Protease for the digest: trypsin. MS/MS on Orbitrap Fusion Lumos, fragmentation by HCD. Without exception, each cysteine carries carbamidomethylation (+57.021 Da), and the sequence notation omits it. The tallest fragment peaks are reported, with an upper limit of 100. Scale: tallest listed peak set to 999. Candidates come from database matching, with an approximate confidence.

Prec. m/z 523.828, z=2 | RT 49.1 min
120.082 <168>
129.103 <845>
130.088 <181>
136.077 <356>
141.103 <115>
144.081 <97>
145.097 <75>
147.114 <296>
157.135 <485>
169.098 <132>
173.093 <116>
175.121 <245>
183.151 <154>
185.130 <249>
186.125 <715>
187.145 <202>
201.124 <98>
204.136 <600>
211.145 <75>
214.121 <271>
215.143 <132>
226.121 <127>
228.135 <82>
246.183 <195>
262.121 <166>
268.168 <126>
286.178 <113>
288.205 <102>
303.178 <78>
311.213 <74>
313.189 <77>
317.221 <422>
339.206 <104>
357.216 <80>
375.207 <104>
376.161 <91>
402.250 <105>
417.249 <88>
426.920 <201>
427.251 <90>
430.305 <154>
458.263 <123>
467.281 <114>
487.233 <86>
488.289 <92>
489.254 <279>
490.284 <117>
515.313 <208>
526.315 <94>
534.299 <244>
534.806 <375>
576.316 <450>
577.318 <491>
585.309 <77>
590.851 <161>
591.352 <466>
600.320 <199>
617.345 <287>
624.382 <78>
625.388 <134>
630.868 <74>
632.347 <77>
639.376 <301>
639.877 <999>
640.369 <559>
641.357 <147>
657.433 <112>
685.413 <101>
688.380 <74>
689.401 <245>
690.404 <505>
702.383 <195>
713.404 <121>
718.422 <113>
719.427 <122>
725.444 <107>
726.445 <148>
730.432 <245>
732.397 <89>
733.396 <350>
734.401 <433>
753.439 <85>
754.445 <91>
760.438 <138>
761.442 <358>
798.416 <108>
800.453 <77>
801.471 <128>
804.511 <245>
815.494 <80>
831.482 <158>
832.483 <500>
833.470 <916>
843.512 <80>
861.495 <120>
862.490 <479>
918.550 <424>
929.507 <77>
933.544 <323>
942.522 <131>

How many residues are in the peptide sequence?
9 amino acid residues.

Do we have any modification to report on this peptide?
No reportable modification.

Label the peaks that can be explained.
147.11 -> y1; 204.14 -> y2; 317.22 -> y3; 430.31 -> y4; 657.43 -> y6; 804.51 -> y7; 918.55 -> y8; 617.35 -> b5; 730.43 -> b6; 843.51 -> b7; 129.10 -> y1-18; 130.09 -> y1-17; 186.13 -> y2-18; 226.12 -> b2-17; 487.23 -> b4-17; 600.32 -> b5-17; 713.40 -> b6-17; 515.31 -> p-17^2; 120.08 -> immonium F

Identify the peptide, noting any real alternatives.
KNFNLILGK (near certain, 99%)

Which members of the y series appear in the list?
y1, y2, y3, y4, y6, y7 and y8.

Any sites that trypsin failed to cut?
Number missed: 1, directly after K1.